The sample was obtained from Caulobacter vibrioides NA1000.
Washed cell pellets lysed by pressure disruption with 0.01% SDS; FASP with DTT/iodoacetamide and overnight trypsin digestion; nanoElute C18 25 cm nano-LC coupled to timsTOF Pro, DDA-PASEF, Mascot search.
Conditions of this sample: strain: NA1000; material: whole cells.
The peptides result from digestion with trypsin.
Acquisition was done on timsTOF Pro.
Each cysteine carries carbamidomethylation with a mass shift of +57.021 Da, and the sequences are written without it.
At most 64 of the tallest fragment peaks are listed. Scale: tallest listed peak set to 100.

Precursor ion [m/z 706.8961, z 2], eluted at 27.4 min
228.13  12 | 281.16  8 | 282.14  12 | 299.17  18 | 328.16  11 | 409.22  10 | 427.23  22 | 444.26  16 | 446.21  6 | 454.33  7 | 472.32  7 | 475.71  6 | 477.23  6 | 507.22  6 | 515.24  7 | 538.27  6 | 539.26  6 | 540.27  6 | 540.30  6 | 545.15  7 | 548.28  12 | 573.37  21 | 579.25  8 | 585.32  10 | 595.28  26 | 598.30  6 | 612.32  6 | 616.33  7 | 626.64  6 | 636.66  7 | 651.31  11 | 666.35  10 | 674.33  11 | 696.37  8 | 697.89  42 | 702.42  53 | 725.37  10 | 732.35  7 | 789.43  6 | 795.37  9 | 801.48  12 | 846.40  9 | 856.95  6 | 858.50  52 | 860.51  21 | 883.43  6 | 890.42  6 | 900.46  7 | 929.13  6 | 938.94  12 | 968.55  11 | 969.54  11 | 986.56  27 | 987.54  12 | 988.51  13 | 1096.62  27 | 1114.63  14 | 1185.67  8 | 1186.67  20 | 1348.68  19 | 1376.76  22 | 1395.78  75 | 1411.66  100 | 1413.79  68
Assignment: QVAQQGVETVVVR
Estimated confidence: 99%
Modified residues: none
Matched intensity: 39%
Cleavages seen: 8 of 12
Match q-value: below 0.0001
Protein's organism: Caulobacter vibrioides
Order not shown by the fragments: Q1-V2, V10-R13
Fragment ions:
228.13  12 "unassigned" | 281.16  8 "b3-H2O" | 282.14  12 "b3-NH3" | 299.17  18 "b3" | 328.16  11 "int AQQ" | 409.22  10 "b4-H2O" | 427.23  22 "b4" | 444.26  16 "unassigned" | 446.21  6 "unassigned" | 454.33  7 "unassigned" | 472.32  7 "y4" | 475.71  6 "unassigned" | 477.23  6 "unassigned" | 507.22  6 "unassigned" | 515.24  7 "unassigned" | 538.27  6 "b5-NH3" | 539.26  6 "unassigned" | 540.27  6 "unassigned" | 540.30  6 "unassigned" | 545.15  7 "unassigned" | 548.28  12 "unassigned" | 573.37  21 "y5" | 579.25  8 "unassigned" | 585.32  10 "unassigned" | 595.28  26 "b6-NH3" | 598.30  6 "unassigned" | 612.32  6 "b6" | 616.33  7 "unassigned" | 626.64  6 "unassigned" | 636.66  7 "unassigned" | 651.31  11 "unassigned" | 666.35  10 "unassigned" | 674.33  11 "unassigned" | 696.37  8 "unassigned" | 697.89  42 "prec-H2O²⁺" | 702.42  53 "y6" | 725.37  10 "unassigned" | 732.35  7 "unassigned" | 789.43  6 "unassigned" | 795.37  9 "unassigned" | 801.48  12 "y7" | 846.40  9 "unassigned" | 856.95  6 "unassigned" | 858.50  52 "y8" | 860.51  21 "unassigned" | 883.43  6 "unassigned" | 890.42  6 "unassigned" | 900.46  7 "unassigned" | 929.13  6 "unassigned" | 938.94  12 "unassigned" | 968.55  11 "y9-H2O" | 969.54  11 "y9-NH3" | 986.56  27 "y9" | 987.54  12 "unassigned" | 988.51  13 "unassigned" | 1096.62  27 "y10-H2O" | 1114.63  14 "y10" | 1185.67  8 "y11" | 1186.67  20 "unassigned" | 1348.68  19 "unassigned" | 1376.76  22 "unassigned" | 1395.78  75 "unassigned" | 1411.66  100 "unassigned" | 1413.79  68 "unassigned"